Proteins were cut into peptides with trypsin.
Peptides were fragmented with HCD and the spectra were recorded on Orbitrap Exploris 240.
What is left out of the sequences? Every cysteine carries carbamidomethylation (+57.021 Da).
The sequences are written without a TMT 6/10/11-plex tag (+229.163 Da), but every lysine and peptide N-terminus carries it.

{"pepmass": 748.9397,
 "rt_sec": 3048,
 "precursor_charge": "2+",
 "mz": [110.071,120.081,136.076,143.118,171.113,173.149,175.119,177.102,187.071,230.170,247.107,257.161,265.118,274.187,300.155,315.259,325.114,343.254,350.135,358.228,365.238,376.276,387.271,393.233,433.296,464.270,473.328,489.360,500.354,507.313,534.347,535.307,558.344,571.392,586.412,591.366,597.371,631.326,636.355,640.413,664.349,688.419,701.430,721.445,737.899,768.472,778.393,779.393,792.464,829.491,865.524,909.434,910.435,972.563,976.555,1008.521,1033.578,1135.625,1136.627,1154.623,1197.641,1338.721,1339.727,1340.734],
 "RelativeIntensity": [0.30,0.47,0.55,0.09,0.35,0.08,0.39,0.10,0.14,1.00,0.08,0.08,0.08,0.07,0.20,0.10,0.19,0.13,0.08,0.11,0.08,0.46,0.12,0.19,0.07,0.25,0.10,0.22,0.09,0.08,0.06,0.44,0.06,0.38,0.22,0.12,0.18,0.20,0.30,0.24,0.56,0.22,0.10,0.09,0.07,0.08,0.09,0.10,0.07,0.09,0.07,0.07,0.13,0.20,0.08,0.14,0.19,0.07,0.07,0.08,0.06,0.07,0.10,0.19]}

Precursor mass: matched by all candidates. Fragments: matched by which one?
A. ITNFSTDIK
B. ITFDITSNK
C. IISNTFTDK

Choice A, ITNFSTDIK. Matching b and y ions: 7 for A, 4 for B and 3 for C.

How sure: 0.98
Assignments: 230.170 = intact tag, 120.081 = imm(F), 376.276 = y1, 489.360 = y2, 1008.521 = b7, 343.254 = b1, 315.259 = a1, 1154.623 = y8, 792.464 = y5, 558.344 = b3